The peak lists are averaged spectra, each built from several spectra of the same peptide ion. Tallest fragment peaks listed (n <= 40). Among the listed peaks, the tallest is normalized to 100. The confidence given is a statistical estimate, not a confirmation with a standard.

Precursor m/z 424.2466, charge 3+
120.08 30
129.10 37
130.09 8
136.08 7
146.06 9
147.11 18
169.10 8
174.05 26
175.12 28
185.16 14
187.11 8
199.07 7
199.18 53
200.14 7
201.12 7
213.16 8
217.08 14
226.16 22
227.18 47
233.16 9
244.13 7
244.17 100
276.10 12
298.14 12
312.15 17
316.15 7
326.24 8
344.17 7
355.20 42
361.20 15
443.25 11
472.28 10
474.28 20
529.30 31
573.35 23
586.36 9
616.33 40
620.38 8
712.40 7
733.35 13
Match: LLVSELSGVEPK
Match confidence: very strong, 99%
PTMs: none; Calculated mass: 1269.7180 Da; Share of listed intensity explained: 65%; Bonds covered: 8 of 11; Protein: Alanine--tRNA ligase (alaS, P00957); Residues: 773-784
Fragment matches: 147.11 = y1; 244.17 = y2; 187.11 = y3(2+); 472.28 = y4; 529.30 = y5; 616.33 = y6; 227.18 = b2; 326.24 = b3; 129.10 = y1-H2O; 130.09 = y1-NH3; 226.16 = y2-H2O; 355.20 = y3-H2O; 199.18 = a2; 185.16 = internal LV-CO; 199.07 = internal SE-H2O; 201.12 = internal LS; 213.16 = internal LV; 217.08 = internal SE; 244.13 = internal SGV; 298.14 = internal VSE-H2O; 316.15 = internal VSE

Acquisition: Species of origin: Escherichia coli. Fragmentation type: HCD.